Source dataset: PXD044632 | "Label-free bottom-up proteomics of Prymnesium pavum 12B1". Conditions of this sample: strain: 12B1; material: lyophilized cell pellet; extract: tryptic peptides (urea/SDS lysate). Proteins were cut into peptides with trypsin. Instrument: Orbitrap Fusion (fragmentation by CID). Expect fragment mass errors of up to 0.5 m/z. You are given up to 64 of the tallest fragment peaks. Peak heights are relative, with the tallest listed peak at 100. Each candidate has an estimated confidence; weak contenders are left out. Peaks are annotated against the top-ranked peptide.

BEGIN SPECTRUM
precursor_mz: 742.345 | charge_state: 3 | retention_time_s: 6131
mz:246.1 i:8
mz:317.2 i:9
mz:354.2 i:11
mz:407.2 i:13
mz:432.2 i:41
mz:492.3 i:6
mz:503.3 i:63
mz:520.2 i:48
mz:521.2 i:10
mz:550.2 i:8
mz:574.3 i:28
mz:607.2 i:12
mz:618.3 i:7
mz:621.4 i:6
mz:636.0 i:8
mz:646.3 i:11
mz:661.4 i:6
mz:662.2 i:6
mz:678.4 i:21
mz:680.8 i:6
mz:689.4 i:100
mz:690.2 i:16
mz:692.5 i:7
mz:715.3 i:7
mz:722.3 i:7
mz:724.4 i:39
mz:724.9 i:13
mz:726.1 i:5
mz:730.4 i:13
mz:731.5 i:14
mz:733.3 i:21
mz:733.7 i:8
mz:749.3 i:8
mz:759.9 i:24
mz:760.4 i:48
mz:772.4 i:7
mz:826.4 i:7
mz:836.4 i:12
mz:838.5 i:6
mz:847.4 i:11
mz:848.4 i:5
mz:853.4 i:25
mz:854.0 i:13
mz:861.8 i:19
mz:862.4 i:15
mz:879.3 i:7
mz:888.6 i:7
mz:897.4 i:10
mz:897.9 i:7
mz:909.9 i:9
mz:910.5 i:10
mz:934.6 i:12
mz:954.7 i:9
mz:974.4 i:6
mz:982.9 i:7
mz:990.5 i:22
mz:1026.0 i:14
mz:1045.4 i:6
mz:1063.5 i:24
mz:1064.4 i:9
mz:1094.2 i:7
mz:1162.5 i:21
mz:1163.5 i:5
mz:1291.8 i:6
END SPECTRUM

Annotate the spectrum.
y7 = 689.4, y5 = 503.3, b5 = 520.2, y8 = 760.4, y4 = 432.2, b15-H2O++ = 724.4, y6 = 574.3, y11 or b11 = 1063.5, b16-H2O++ = 759.9, b21++ = 990.5, b15++ = 733.3, b7 = 678.4, y12 or b12 = 1162.5, b18++ = 861.8, y7 13C = 690.2, b22++ = 1026.0, b4 = 407.2, b6 = 607.2, b9 = 836.4, y10 = 934.6, b13++ = 646.3, y9 = 847.4, b19++ = 897.4, b5 13C = 521.2, y19++ = 909.9, y3 = 317.2, y2 = 246.1, b8 = 749.3, b17++ = 826.4, b19-H2O++ = 888.6, b13 = 1291.8, b14-H2O++ = 680.8, a5 = 492.3, y9 13C = 848.4

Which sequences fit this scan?
* GDYAISAASNLVESSADAADAAR: 0.99

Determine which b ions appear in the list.
b4, b5, b6, b7, b8, b9, b13, b15, b17, b18, b19, b21 and b22.